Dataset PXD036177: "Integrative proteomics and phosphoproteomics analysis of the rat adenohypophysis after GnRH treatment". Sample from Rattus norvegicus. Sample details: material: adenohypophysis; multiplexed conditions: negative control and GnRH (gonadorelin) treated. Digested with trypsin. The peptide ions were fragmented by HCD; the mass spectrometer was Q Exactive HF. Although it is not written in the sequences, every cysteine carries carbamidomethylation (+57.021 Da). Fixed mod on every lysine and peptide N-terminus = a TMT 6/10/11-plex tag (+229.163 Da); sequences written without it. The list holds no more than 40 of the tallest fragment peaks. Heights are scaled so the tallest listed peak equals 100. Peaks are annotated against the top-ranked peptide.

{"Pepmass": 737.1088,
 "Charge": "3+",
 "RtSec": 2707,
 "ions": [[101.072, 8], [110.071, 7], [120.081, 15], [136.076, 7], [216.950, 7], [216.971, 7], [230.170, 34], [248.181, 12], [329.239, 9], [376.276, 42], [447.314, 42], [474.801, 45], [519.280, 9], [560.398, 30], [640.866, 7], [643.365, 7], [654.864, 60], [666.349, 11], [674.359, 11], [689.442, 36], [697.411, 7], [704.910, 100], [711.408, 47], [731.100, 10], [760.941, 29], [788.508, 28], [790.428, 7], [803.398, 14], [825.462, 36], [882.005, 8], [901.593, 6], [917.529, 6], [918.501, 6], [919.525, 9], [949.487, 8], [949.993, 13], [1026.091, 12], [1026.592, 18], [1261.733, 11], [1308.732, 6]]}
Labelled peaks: 120.081 imm(F), 230.170 whole tag, 376.276 y1, 447.314 y2, 474.801 b4²⁺, 560.398 y3, 654.864 b8²⁺, 689.442 y4, 711.408 b9²⁺, 731.100 precursor-H2O³⁺, 760.941 b10²⁺, 788.508 y5, 825.462 b11²⁺, 882.005 b12²⁺, 901.593 y6, 917.529 b13²⁺, 1261.733 y10, 1308.732 b8
Interpretation: FKVDSSGEIVELAK
Certainty: very strong, 99%
Runners-up: -
Modifications: only the fixed ones | Monoisotopic mass: 2208.2974 Da | Mass error: +3.2 ppm | Share of listed intensity explained: 62% | Backbone bonds with an ion: 7 of 13 | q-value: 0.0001 | Protein: MYG1 exonuclease (Myg1, Q641W2)